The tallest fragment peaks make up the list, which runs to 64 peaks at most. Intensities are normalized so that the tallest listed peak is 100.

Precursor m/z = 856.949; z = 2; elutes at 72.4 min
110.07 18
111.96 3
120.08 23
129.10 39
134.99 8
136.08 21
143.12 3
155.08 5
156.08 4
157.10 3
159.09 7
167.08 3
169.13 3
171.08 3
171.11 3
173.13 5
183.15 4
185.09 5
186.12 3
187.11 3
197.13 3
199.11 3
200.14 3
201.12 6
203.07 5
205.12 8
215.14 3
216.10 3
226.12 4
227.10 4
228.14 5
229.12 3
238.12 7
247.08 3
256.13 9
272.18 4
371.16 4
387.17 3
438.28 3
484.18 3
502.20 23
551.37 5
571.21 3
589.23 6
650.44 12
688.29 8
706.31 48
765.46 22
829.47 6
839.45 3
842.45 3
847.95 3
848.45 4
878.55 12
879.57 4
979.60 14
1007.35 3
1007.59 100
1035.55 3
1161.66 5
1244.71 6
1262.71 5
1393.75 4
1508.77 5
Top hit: PRAILVDLEPGTMDSV (confident)
Theoretical neutral mass: 1711.8815 Da; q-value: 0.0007; Neutral mass: 1711.883 Da; Stretches of unproven order: P1-I4, P10-G11, S15-V16
Assigned peaks:
110.07 18 unknown
111.96 3 unknown
120.08 23 unknown
129.10 39 unknown
134.99 8 unknown
136.08 21 unknown
143.12 3 unknown
155.08 5 internal-PG
156.08 4 unknown
157.10 3 unknown
159.09 7 unknown
167.08 3 unknown
169.13 3 unknown
171.08 3 unknown
171.11 3 unknown
173.13 5 unknown
183.15 4 unknown
185.09 5 unknown
186.12 3 unknown
187.11 3 y2-H2O
197.13 3 unknown
199.11 3 internal-EP-CO
200.14 3 unknown
201.12 6 internal-DL-CO
203.07 5 internal-DS
205.12 8 y2
215.14 3 unknown
216.10 3 unknown
226.12 4 unknown
227.10 4 internal-EP
228.14 5 unknown
229.12 3 internal-DL
238.12 7 internal-PGT-H2O
247.08 3 internal-MD
256.13 9 internal-PGT
272.18 4 unknown
371.16 4 unknown
387.17 3 internal-PGTM
438.28 3 b4
484.18 3 unknown
502.20 23 internal-PGTMD
551.37 5 b5
571.21 3 unknown
589.23 6 internal-PGTMDS
650.44 12 b6
688.29 8 y7-H2O
706.31 48 y7
765.46 22 b7
829.47 6 unknown
839.45 3 unknown
842.45 3 unknown
847.95 3 p-H2O^2
848.45 4 unknown
878.55 12 b8
879.57 4 unknown
979.60 14 a9
1007.35 3 unknown
1007.59 100 b9
1035.55 3 unknown
1161.66 5 b11
1244.71 6 b12-H2O
1262.71 5 b12
1393.75 4 b13
1508.77 5 b14

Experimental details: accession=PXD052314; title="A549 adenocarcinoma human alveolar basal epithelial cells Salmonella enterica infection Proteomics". The study covers Escherichia coli and Homo sapiens. Digestion enzyme: none used. The instrument was Orbitrap Exploris 480, and the fragmentation method was HCD.